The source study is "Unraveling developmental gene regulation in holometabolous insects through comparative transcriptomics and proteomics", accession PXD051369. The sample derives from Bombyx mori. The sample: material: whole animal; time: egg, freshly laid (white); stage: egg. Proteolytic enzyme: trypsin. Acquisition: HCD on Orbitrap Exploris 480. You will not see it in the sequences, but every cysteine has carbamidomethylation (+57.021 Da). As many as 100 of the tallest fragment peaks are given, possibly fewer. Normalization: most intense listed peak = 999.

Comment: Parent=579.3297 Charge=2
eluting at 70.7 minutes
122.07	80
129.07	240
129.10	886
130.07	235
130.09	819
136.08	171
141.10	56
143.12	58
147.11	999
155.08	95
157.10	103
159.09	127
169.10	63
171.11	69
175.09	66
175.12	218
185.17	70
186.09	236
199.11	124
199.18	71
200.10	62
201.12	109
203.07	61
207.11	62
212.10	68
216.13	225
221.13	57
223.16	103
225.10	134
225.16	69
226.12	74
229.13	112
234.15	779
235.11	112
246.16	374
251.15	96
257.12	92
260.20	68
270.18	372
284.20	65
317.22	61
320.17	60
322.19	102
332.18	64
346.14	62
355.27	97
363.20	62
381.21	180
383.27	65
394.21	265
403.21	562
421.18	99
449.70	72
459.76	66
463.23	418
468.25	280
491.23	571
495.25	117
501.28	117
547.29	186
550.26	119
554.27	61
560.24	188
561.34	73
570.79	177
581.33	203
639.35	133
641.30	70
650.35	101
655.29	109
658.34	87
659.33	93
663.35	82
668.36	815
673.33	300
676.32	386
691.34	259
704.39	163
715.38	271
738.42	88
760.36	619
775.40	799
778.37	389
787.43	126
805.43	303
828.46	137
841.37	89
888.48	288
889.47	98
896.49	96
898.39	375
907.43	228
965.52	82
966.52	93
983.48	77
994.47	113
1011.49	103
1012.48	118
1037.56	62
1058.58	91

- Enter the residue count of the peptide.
  It contains 11 residues.

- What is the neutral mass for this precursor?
  1156.645 Da, which is the difference m/z − 1.00728 multiplied by 2.

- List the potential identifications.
  VGLIVETAEAR, probability 99%

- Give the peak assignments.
  175.12: y1 +R; 246.16: y2 +A; 547.29: y5 +TAE; 676.32: y6 +E; 775.40: y7 +V; 888.48: y8 +I; 501.28: y9++ +L; 157.10: b2 +VG; 270.18: b3 +L; 383.27: b4 +I; 229.13: y2-NH3; 129.10: a2; 355.27: a4; 284.20: int GLI
Apparently also in the isolation window: GAGAAGAELAHLGPVTDAR, charge 3, m/z 578.64; its peaks: 129.07: b2; 186.09: b3; 257.12: b4; 715.38: y7; 828.46: y8; 965.52: y9